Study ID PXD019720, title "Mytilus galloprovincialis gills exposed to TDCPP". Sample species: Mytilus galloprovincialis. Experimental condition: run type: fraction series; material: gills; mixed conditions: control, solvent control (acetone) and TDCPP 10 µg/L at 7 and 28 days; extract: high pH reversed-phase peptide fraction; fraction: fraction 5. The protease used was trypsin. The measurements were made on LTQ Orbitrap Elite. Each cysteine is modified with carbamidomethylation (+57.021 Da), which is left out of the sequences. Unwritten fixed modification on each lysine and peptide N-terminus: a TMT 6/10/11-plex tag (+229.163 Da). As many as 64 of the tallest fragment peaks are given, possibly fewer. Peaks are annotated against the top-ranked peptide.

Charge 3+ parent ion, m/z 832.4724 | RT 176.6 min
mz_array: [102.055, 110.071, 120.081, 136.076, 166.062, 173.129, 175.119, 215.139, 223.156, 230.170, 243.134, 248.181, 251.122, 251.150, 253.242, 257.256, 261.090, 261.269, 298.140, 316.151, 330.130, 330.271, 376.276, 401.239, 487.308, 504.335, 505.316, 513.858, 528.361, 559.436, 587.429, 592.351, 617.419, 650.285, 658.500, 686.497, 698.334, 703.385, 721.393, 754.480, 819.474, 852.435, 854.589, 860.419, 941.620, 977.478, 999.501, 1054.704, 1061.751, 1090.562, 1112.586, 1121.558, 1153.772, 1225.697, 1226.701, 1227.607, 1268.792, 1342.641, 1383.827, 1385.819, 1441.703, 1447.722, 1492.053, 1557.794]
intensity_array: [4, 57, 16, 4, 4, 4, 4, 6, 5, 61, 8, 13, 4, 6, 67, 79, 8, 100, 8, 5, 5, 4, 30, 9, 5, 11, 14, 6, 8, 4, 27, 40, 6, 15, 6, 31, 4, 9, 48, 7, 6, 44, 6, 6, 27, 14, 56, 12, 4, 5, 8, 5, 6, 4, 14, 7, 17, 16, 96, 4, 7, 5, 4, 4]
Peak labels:
b9 1383.827
intact tag 230.170
y6 999.501
y4 721.393
y5 852.435
y3 592.351
b2 686.497
y1 376.276
b1 587.429
b5 941.620
b8 1268.792
F immonium 120.081
y9 1342.641
y2 505.316
b6 1054.704
y4-H2O 703.385
y7 1112.586
internal-ME 261.090
y8 1227.607
y10 1441.703
b4 854.589
a2 658.500
b7 1153.772
y2-H2O 487.308
internal-VDD 330.130
a1 559.436
E immonium 102.055
Match: KVPASLVDDIFMESEK [99%]
Molecular formula: C104[13C]12H190N21[15N]3O33S | Calculated mass: 2494.3961 Da | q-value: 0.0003 | Organism: Mytilus galloprovincialis | Order not fixed by the main ion series: P3-A4